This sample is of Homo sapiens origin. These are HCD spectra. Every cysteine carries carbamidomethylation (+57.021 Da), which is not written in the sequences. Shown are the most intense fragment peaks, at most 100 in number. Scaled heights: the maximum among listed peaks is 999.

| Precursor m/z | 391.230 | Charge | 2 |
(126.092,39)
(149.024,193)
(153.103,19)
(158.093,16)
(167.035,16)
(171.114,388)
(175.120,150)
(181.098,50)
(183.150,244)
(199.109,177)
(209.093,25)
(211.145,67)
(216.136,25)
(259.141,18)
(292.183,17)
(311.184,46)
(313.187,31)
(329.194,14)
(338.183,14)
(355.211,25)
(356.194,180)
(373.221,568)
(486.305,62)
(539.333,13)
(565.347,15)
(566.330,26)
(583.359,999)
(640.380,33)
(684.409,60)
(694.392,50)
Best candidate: PTPIPTR, probability 90%
Modifications: none
Formula: C35H60N10O10
Calculated monoisotopic mass: 780.4494 Da
Backbone bonds with an ion: 5 of 6
From protein: Drebrin (DBN1, Q16643)
Residues: 330-336
Protein's organism: Homo sapiens
Measured neutral mass: 780.445 Da
Order not shown by the fragments: P5-T6
Ion assignments: y1-17 = 158.093 | a2 = 171.114 | y1 = 175.120 | b2-18 = 181.098 | internal-PI-28 = 183.150 | b2 = 199.109 | internal-PI = 211.145 | y2-17 = 259.141 | y5(2+) = 292.183 | y3-18 = 355.211 | y3-17 = 356.194 | y3 = 373.221 | y4 = 486.305 | y5-18 = 565.347 | y5-17 = 566.330 | y5 = 583.359 | y6 = 684.409